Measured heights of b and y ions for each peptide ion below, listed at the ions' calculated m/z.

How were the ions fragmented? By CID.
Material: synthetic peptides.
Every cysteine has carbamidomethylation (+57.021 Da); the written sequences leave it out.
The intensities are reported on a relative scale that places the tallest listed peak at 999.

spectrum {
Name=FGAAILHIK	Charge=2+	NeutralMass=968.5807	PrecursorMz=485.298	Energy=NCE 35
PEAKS
147.113 = 75 "y1"
205.097 = 484 "b2"
260.197 = 208 "y2"
276.134 = 521 "b3"
312.216 = 168 "y5++"
347.171 = 345 "b4"
347.734 = 116 "y6++"
355.703 = 25 "b7++"
383.253 = 643 "y7++"
397.256 = 430 "y3"
411.763 = 382 "y8++"
460.255 = 450 "b5"
510.340 = 999 "y4"
573.340 = 169 "b6"
623.424 = 896 "y5"
694.461 = 778 "y6"
710.398 = 340 "b7"
765.498 = 481 "y7"
822.520 = 328 "y8"
823.482 = 508 "b8"
}

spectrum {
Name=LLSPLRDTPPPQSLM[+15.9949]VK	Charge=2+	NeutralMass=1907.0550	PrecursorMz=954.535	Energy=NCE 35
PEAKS
314.207 = 22 "b3"
393.217 = 76 "y3"
411.260 = 17 "b4"
458.252 = 150 "y8++"
497.290 = 31 "b9++"
506.301 = 31 "y4"
524.344 = 35 "b5"
545.816 = 30 "b10++"
557.302 = 26 "y10++"
593.333 = 447 "y5"
594.343 = 402 "b11++"
658.372 = 35 "b12++"
680.445 = 74 "b6"
692.866 = 153 "y12++"
701.888 = 108 "b13++"
721.391 = 18 "y6"
749.408 = 125 "y13++"
758.430 = 999 "b14++"
795.472 = 496 "b7"
797.935 = 220 "y14++"
818.444 = 96 "y7"
831.948 = 110 "b15++"
841.451 = 219 "y15++"
881.482 = 150 "b16++"
896.520 = 716 "b8"
915.497 = 161 "y8"
993.573 = 34 "b9"
1012.550 = 470 "y9"
1090.625 = 105 "b10"
1113.597 = 251 "y10"
1187.678 = 19 "b11"
1228.624 = 35 "y11"
1315.737 = 208 "b12"
1384.725 = 51 "y12"
1402.769 = 101 "b13"
1497.809 = 16 "y13"
1515.853 = 202 "b14"
1594.862 = 8 "y14"
1662.888 = 60 "b15"
1681.894 = 14 "y15"
1761.957 = 19 "b16"
}

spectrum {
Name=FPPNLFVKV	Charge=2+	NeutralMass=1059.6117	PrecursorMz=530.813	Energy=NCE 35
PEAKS
245.128 = 196 "b2"
246.181 = 141 "y2"
246.663 = 11 "y4++"
303.205 = 27 "y5++"
342.181 = 50 "b3"
345.250 = 50 "y3"
360.226 = 13 "y6++"
408.753 = 225 "y7++"
456.224 = 65 "b4"
457.279 = 827 "y8++"
492.318 = 134 "y4"
569.308 = 44 "b5"
605.402 = 65 "y5"
716.377 = 31 "b6"
719.445 = 37 "y6"
815.445 = 273 "b7"
816.498 = 999 "y7"
913.551 = 11 "y8"
943.540 = 42 "b8"
}

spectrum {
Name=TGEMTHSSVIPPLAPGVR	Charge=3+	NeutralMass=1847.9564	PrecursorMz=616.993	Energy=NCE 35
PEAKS
175.119 = 1 "y1"
214.634 = 4 "y4++"
274.187 = 1 "y2"
288.119 = 3 "b3"
329.137 = 2 "b6++"
331.209 = 2 "y3"
355.221 = 49 "y7++"
403.748 = 999 "y8++"
416.169 = 1 "b8++"
419.159 = 3 "b4"
428.262 = 33 "y4"
460.290 = 46 "y9++"
465.703 = 17 "b9++"
499.299 = 28 "y5"
520.207 = 3 "b5"
522.245 = 204 "b10++"
553.340 = 5 "y11++"
570.771 = 105 "b11++"
596.856 = 10 "y12++"
612.383 = 11 "y6"
619.298 = 1 "b12++"
657.266 = 3 "b6"
665.385 = 3 "y13++"
675.840 = 21 "b13++"
709.436 = 91 "y7"
711.358 = 32 "b14++"
744.298 = 8 "b7"
781.430 = 4 "y15++"
788.395 = 4 "b16++"
806.488 = 215 "y8"
831.330 = 8 "b8"
845.951 = 3 "y16++"
874.462 = 2 "y17++"
919.572 = 6 "y9"
930.399 = 69 "b9"
1018.641 = 1 "y10"
1043.483 = 374 "b10"
1105.673 = 1 "y11"
1140.535 = 1 "b11"
1421.709 = 1 "b14"
}

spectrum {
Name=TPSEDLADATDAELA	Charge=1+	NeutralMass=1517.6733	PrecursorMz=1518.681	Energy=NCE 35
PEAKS
518.246 = 8 "y5"
530.209 = 27 "b5"
619.293 = 3 "y6"
643.293 = 37 "b6"
690.330 = 4 "y7"
714.330 = 76 "b7"
805.357 = 14 "y8"
829.357 = 328 "b8"
876.395 = 38 "y9"
900.395 = 268 "b9"
989.479 = 65 "y10"
1001.442 = 124 "b10"
1104.505 = 15 "y11"
1116.469 = 512 "b11"
1187.506 = 239 "b12"
1233.548 = 18 "y12"
1316.549 = 733 "b13"
1320.580 = 66 "y13"
1417.633 = 33 "y14"
1429.633 = 999 "b14"
}

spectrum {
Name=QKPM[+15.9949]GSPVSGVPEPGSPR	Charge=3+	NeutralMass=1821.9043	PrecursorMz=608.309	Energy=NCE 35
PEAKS
175.119 = 1 "y1"
251.128 = 1 "b4++"
257.143 = 16 "y5++"
257.161 = 16 "b2"
272.172 = 6 "y2"
279.639 = 1 "b5++"
323.155 = 1 "b6++"
354.214 = 1 "b3"
359.204 = 3 "y3"
370.190 = 390 "y7++"
416.225 = 7 "y4"
419.725 = 13 "y8++"
421.215 = 5 "b8++"
448.235 = 3 "y9++"
464.731 = 15 "b9++"
491.751 = 18 "y10++"
493.242 = 57 "b10++"
501.249 = 11 "b4"
513.278 = 172 "y5"
542.776 = 999 "b11++"
558.270 = 2 "b5"
589.812 = 30 "y12++"
591.303 = 21 "b12++"
633.328 = 1 "y13++"
642.321 = 11 "y6"
645.302 = 11 "b6"
655.824 = 61 "b13++"
732.861 = 4 "b15++"
735.356 = 1 "y15++"
739.373 = 907 "y7"
742.355 = 4 "b7"
776.377 = 16 "b16++"
783.883 = 19 "y16++"
824.904 = 7 "b17++"
838.442 = 7 "y8"
841.424 = 12 "b8"
895.463 = 13 "y9"
928.456 = 8 "b9"
982.495 = 8 "y10"
985.477 = 21 "b10"
1084.546 = 153 "b11"
1310.641 = 1 "b13"
}

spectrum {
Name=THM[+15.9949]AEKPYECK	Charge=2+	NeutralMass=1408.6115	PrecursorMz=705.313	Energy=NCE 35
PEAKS
239.114 = 296 "b2"
307.143 = 265 "y2"
348.655 = 40 "y5++"
386.149 = 27 "b3"
436.186 = 90 "y3"
586.229 = 486 "b5"
586.260 = 486 "y9++"
632.260 = 190 "b10++"
696.302 = 999 "y5"
714.324 = 41 "b6"
824.397 = 350 "y6"
953.440 = 144 "y7"
974.440 = 260 "b8"
1024.477 = 469 "y8"
1103.483 = 508 "b9"
1171.512 = 622 "y9"
1263.513 = 40 "b10"
}

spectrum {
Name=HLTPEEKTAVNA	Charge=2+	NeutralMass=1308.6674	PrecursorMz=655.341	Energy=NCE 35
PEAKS
204.098 = 57 "y2"
251.150 = 806 "b2"
303.166 = 62 "y3"
352.198 = 463 "b3"
475.251 = 30 "y5"
479.746 = 42 "y9++"
504.261 = 42 "b9++"
530.269 = 31 "y10++"
553.796 = 159 "b10++"
578.293 = 152 "b5"
586.812 = 42 "y11++"
603.346 = 55 "y6"
610.817 = 245 "b11++"
707.336 = 138 "b6"
732.389 = 81 "y7"
835.431 = 93 "b7"
861.431 = 49 "y8"
936.479 = 48 "b8"
958.484 = 972 "y9"
1007.516 = 54 "b9"
1059.532 = 999 "y10"
1106.584 = 187 "b10"
1172.616 = 60 "y11"
}